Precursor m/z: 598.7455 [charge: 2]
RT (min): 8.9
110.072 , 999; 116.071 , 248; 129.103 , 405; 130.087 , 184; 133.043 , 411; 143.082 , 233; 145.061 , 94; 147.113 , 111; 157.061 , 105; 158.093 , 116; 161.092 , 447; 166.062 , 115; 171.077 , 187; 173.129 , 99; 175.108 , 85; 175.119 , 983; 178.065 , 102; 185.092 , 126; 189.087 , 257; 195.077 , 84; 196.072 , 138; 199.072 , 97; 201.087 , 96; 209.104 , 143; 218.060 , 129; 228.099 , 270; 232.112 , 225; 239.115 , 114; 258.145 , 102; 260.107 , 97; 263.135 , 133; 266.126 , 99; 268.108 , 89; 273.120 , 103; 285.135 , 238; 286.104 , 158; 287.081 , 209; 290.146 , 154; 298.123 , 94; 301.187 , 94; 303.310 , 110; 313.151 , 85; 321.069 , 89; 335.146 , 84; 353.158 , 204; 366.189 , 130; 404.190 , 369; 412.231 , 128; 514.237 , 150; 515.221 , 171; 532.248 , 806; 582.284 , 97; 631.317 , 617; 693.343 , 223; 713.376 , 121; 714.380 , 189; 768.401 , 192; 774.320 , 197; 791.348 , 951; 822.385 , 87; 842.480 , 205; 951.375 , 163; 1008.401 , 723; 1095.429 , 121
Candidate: TSGC[+57.0215]C[+57.0215]VQNDR
Assignment confidence: high, 99%
Also possible: -
PTMs: carbamidomethylation on C4 and carbamidomethylation on C5
Molecular formula: C43H73N17O19S2
Monoisotopic mass: 1195.4710 Da
Error: +4.5 ppm
Intensity explained: 54%
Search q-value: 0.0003
Protein: Inactive rhomboid protein 2 (Rhbdf2, Q80WQ6)
Protein's organism: Mus musculus
Neutral mass: 1195.476 Da
Order not fixed by the main ion series: none
Annotation:
imm C(cam)	133.043
int. SG	145.061
y1-NH3	158.093
a2	161.092
b2-H2O	171.077
y1	175.119
b2	189.087
int. GC[+57.0215]	218.060
b3-H2O	228.099
int. C[+57.0215]V-CO	232.112
int. C[+57.0215]V	260.107
y2-NH3	273.120
y2	290.146
int. C[+57.0215]C[+57.0215]	321.069
y3	404.190
y4-H2O	514.237
y4-NH3	515.221
y4	532.248
y5	631.317
y6-NH3	774.320
y6	791.348
y7	951.375
y8	1008.401
y9	1095.429

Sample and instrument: Sample origin: Mus musculus. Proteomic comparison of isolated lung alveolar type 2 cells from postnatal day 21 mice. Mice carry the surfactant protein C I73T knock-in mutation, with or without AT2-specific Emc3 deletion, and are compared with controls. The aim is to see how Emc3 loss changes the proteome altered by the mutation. Sample details: strain: C57BL/6J; material: isolated lung alveolar type 2 cells; genotype: Sftpc I73T knock-in (I73T/CreERT). Cleaved with trypsin. Instrument: Q Exactive HF; fragmentation: HCD.